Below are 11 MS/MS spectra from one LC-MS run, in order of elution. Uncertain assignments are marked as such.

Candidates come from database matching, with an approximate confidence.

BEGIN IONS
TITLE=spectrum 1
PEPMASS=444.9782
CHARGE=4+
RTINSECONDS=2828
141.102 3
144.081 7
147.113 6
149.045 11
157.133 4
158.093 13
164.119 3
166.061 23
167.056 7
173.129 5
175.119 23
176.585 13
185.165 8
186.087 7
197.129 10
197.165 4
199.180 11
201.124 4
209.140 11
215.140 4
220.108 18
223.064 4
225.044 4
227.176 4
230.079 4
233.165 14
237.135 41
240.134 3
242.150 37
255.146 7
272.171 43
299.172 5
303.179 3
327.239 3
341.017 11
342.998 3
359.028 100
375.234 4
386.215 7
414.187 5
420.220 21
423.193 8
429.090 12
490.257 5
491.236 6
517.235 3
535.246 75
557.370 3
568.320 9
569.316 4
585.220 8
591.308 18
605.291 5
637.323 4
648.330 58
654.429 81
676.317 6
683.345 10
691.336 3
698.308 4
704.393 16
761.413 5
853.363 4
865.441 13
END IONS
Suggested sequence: KIEEHQESLDVT[Dehydrated]NPR (very likely)
Modifications: dehydration on T12 | Order taken from the database: K1-S8, V11-T12
Identified fragments:
- 175.119: y(1)
- 272.171: y(2)
- 386.215: y(3)
- 568.320: y(5)
- 683.345: y(6)
- 491.236: b(8)^2
- 605.291: b(10)^2
- 158.093: y(1)-NH3
- 255.146: y(2)-NH3

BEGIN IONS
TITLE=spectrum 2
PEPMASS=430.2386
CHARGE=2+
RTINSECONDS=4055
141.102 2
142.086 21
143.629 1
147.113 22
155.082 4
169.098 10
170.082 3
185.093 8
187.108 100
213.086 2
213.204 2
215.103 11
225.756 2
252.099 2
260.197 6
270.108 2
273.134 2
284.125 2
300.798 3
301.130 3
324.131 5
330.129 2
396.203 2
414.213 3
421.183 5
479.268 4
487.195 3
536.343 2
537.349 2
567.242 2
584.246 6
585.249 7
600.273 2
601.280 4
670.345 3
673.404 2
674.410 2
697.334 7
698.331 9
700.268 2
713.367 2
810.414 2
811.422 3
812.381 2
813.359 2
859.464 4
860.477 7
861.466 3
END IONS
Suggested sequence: GEHYIIK (likely)
Identified fragments:
- 147.113: y(1)
- 260.197: y(2)
- 536.343: y(4)
- 673.404: y(5)
- 324.131: b(3)
- 487.195: b(4)
- 600.273: b(5)
- 713.367: b(6)
- 859.464: prec

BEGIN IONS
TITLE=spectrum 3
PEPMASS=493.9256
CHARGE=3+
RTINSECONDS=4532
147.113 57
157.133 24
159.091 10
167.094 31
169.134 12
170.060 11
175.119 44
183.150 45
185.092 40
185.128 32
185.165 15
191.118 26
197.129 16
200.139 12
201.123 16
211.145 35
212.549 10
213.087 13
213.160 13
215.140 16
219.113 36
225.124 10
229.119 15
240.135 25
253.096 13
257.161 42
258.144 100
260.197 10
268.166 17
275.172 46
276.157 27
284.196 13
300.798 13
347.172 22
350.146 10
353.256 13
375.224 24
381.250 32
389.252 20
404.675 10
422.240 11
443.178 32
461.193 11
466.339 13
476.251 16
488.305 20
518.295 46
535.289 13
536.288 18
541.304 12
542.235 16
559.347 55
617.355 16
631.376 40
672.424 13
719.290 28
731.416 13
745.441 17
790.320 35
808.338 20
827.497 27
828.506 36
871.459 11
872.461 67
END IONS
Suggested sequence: EHH[Carbamidomethyl]FEAIALVEK (toss-up) or EH[Carbamidomethyl]HFEAIALVEK (long shot)
The site of the modification is ambiguous.
Identified fragments (top candidate):
- 147.113: y(1)
- 276.157: y(2)
- 375.224: y(3)
- 488.305: y(4)
- 559.347: y(5)
- 672.424: y(6)
- 461.193: b(3)
- 808.338: b(6)
- 404.675: b(6)^2
- 258.144: y(2)-H2O
- 443.178: b(3)-H2O
- 719.290: b(5)-H2O
- 790.320: b(6)-H2O
- 284.196: internal-ALV
- 542.235: internal-H[Carbamidomethyl]FEA

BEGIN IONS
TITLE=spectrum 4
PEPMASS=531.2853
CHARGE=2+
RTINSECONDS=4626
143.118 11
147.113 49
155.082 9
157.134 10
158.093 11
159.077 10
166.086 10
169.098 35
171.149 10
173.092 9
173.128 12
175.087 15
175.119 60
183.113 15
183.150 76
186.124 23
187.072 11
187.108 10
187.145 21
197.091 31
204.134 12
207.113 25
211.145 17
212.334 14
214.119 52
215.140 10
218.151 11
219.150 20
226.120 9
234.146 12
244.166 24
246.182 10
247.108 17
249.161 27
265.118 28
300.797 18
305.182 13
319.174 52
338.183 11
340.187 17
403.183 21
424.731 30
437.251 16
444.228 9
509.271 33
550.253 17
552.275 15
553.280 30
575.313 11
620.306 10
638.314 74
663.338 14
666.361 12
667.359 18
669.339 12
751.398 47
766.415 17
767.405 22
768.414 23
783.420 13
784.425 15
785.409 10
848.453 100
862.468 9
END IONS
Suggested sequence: VNPIQ[Deamidated]GFSAK (near certain)
Modifications: deamidation on Q5 | Order taken from the database: V1-N2, G6-F7
Identified fragments:
- 147.113: y(1)
- 218.151: y(2)
- 305.182: y(3)
- 509.271: y(5)
- 638.314: y(6)
- 751.398: y(7)
- 848.453: y(8)
- 424.731: y(8)^2
- 214.119: b(2)
- 620.306: y(6)-H2O
- 197.091: b(2)-NH3
- 186.124: a(2)
- 340.187: internal-PIQ[Deamidated]

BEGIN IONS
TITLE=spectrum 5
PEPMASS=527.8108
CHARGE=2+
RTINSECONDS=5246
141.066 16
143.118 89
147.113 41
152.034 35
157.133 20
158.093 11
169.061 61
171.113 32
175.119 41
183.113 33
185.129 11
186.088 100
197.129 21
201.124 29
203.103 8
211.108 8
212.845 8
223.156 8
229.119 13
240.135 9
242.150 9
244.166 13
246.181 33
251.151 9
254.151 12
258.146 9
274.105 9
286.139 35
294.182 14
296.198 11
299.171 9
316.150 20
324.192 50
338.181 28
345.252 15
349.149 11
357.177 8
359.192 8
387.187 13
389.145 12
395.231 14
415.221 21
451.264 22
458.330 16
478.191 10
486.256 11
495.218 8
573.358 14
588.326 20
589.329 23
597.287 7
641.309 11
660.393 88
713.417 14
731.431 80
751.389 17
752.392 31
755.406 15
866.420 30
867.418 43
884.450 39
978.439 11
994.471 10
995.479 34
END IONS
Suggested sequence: [Glu->pyro-Glu]-EVLASDLVVK (likely)
Identified fragments:
- 147.113: y(1)
- 246.181: y(2)
- 345.252: y(3)
- 458.330: y(4)
- 573.358: y(5)
- 660.393: y(6)
- 731.431: y(7)
- 211.108: b(2)
- 324.192: b(3)
- 395.231: b(4)
- 597.287: b(6)
- 713.417: y(7)-H2O
- 183.113: a(2)
- 296.198: a(3)
- 274.105: internal-ASD
- 316.150: internal-SDL
- 387.187: internal-LASD
- 415.221: internal-SDLV

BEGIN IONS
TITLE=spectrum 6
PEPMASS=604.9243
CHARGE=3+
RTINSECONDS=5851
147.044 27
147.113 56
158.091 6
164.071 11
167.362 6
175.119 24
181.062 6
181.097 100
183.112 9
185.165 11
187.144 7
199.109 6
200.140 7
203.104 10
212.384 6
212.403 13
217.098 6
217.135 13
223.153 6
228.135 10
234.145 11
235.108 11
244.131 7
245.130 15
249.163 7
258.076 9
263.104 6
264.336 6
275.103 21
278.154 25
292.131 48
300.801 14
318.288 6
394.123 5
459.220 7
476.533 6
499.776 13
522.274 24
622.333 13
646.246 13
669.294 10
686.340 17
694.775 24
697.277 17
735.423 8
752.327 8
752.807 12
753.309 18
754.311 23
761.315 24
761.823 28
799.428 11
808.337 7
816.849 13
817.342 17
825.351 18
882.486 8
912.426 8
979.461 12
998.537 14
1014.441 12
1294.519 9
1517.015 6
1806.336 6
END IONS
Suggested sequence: YQVQSQENFEPFMK + a calcium ion in place of two protons (+37.947 Da) (site open) (very likely)
Protein's organism: Rattus norvegicus
Identified fragments:
- 147.113: y(1)
- 278.154: y(2)
- 522.274: y(4)
- 912.426: y(7)
- 1294.519: y(10)
- 761.315: y(12)^2
- 825.351: y(13)^2
- 292.131: b(2)
- 752.327: y(12)-H2O^2
- 752.807: y(12)-NH3^2
- 816.849: y(13)-NH3^2
- 275.103: b(2)-NH3
- 753.309: y(12)-NH3^2 iso1
- 761.823: y(12)^2 iso1

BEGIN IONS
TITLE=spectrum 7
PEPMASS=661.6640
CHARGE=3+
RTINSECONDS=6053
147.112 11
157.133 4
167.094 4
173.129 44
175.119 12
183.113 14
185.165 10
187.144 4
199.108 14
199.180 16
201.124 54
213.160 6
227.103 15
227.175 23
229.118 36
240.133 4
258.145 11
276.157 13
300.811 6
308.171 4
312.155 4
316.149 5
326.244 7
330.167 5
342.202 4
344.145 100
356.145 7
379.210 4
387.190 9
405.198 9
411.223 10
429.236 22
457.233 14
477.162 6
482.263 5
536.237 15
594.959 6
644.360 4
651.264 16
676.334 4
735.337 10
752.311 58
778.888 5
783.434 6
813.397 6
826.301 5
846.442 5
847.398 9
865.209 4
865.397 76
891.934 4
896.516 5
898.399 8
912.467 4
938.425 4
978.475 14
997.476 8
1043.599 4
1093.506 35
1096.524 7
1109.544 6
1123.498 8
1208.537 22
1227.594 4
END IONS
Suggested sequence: SLPEETVDSIVHH[Carbamidomethyl]TSFK (likely) or SLPEETVDSIVH[Carbamidomethyl]HTSFK (long shot)
The site of the modification is ambiguous.
Identified fragments (top candidate):
- 147.112: y(1)
- 482.263: y(4)
- 676.334: y(5)
- 813.397: y(6)
- 912.467: y(7)
- 778.888: y(13)^2
- 891.934: y(15)^2
- 594.959: y(15)^3
- 201.124: b(2)
- 183.113: b(2)-H2O
- 173.129: a(2)

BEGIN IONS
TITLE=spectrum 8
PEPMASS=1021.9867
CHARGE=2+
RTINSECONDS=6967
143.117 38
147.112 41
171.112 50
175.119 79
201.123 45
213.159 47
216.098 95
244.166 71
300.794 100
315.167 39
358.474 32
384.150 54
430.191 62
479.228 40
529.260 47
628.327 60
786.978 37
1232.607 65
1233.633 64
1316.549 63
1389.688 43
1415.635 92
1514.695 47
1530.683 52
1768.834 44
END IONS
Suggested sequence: N[Deamidated]AKDVVVSYYNFYNM[Oxidation]AK (very likely)
Modifications: deamidation on N1 and oxidation on M15 | Protein's organism: Rattus norvegicus | Order taken from the database: N1-K3, S8-Y13, N14-A16
Identified fragments:
- 147.112: y(1)
- 479.228: y(4)
- 1316.549: y(10)
- 1415.635: y(11)
- 1514.695: y(12)
- 315.167: b(3)
- 430.191: b(4)
- 529.260: b(5)
- 628.327: b(6)
- 201.123: y(2)-NH3

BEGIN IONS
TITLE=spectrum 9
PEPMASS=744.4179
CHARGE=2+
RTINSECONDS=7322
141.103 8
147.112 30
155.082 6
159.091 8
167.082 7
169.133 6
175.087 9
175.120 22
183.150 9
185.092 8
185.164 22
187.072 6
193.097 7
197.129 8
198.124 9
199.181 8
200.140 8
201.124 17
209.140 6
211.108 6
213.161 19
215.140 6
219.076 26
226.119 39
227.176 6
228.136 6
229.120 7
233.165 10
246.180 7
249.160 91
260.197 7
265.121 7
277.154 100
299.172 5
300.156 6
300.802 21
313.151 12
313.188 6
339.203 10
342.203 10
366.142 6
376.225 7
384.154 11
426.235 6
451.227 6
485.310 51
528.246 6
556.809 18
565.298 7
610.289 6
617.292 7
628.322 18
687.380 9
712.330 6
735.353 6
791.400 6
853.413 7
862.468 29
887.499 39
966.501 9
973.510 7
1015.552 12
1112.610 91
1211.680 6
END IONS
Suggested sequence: LYVPQSLW[Oxidation]PQIK (likely)
Identified fragments:
- 147.112: y(1)
- 260.197: y(2)
- 485.310: y(4)
- 687.380: y(5)
- 887.499: y(7)
- 1015.552: y(8)
- 1112.610: y(9)
- 556.809: y(9)^2
- 1211.680: y(10)
- 277.154: b(2)
- 376.225: b(3)
- 249.160: a(2)
- 169.133: internal-VP-CO
- 197.129: internal-VP
- 198.124: internal-PQ-CO
- 201.124: internal-SL
- 226.119: internal-PQ
- 313.151: internal-PQS
- 339.203: internal-PQI
- 426.235: internal-PQSL
- 159.091: imm(W)

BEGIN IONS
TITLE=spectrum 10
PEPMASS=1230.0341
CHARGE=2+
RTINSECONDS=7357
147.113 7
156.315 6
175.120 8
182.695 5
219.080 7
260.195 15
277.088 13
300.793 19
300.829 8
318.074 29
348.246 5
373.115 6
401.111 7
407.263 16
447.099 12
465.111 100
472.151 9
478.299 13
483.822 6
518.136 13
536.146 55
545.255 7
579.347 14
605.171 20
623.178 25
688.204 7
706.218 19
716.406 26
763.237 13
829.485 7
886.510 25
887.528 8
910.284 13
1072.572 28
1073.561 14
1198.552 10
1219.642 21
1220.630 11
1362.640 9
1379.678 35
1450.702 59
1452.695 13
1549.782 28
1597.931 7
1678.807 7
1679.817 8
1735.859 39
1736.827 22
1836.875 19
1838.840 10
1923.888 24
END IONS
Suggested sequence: [Formyl]-C[Carbamidomethyl]EM[Oxidation]ASTGEVAC[Carbamidomethyl]FGEGIHTAFLK (very likely)
Modifications: formylation on the N-terminus, carbamidomethylation on C1, oxidation on M3 and carbamidomethylation on C11 | Protein's organism: Rattus norvegicus | Order taken from the database: C1-E2, G13-E14
Identified fragments:
- 147.113: y(1)
- 260.195: y(2)
- 407.263: y(3)
- 478.299: y(4)
- 579.347: y(5)
- 716.406: y(6)
- 829.485: y(7)
- 886.510: y(8)
- 1072.572: y(10)
- 1219.642: y(11)
- 1379.678: y(12)
- 1450.702: y(13)
- 1549.782: y(14)
- 1678.807: y(15)
- 1735.859: y(16)
- 1836.875: y(17)
- 1923.888: y(18)
- 318.074: b(2)
- 465.111: b(3)
- 536.146: b(4)
- 623.178: b(5)
- 910.284: b(8)
- 1362.640: y(12)-NH3
- 401.111: b(3)-CH4SO
- 447.099: b(3)-H2O
- 472.151: b(4)-CH4SO
- 518.136: b(4)-H2O
- 605.171: b(5)-H2O
- 706.218: b(6)-H2O
- 763.237: b(7)-H2O
- 219.080: internal-M[Oxidation]A
- 1679.817: y(15) iso1

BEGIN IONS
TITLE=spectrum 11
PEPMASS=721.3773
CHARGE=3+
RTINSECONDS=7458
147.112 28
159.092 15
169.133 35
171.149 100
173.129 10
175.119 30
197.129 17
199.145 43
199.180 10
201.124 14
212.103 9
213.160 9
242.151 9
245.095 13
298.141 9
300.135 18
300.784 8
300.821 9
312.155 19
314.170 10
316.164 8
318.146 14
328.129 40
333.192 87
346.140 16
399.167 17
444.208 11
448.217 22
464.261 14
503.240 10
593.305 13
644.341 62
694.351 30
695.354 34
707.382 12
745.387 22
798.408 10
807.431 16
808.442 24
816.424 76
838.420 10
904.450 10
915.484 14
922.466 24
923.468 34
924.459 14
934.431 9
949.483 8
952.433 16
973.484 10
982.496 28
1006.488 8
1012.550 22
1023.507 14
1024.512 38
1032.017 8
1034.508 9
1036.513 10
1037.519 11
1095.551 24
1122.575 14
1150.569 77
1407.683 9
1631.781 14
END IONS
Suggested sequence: no peptide assigned

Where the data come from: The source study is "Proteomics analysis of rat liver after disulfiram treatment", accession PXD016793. Sample origin: Rattus norvegicus. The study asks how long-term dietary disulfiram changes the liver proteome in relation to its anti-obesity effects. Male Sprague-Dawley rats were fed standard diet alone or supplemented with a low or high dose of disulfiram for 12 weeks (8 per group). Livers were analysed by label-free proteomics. The sample: strain: Sprague-Dawley; material: liver; treatment: none (standard diet alone); dose: 0 mg/kg body weight; medium: standard diet; time: 12 weeks. Digest: trypsin. The mass spectrometer used was Q Exactive, with HCD as the fragmentation method.